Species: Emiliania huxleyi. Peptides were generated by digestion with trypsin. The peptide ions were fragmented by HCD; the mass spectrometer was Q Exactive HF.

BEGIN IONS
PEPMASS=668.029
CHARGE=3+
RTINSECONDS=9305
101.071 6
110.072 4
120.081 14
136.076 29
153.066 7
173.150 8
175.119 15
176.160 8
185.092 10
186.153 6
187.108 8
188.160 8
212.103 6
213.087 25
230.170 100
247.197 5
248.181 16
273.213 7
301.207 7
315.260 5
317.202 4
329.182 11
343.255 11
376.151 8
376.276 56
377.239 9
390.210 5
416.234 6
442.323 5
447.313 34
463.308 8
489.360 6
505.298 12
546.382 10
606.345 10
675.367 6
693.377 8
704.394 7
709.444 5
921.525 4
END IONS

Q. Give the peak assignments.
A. y1+ +K[+229.1629] = 376.276; y2+ +A = 447.313; y3+ +V = 546.382; y4+ +Y = 709.444; y6+ +PD = 921.525; b1+ +[+229.1629]-F = 377.239; b2+ +Q = 505.298; b3+ +T = 606.345; b4+ +S = 693.377; b4-H2O+ = 675.367; internal PDY = 376.151; imm Q = 101.071; imm F = 120.081; imm Y = 136.076; tag ion = 230.170

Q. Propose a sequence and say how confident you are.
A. [+229.1629]-FQTSM[+15.9949]QLPDYVAK[+229.1629]
Chance of being right: 0.99

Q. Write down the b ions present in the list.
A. b1, b2, b3 and b4.

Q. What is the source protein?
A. lysine--tRNA ligase (EMIHUDRAFT_426543, R1DFC1), residues 93 to 105; it is shared, with other genes numbering 4.

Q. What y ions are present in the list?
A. y1, y2, y3, y4 and y6.

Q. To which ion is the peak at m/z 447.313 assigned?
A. The ion y2+ accounts for m/z 447.313: the last 2 residues (AK), charge 1+.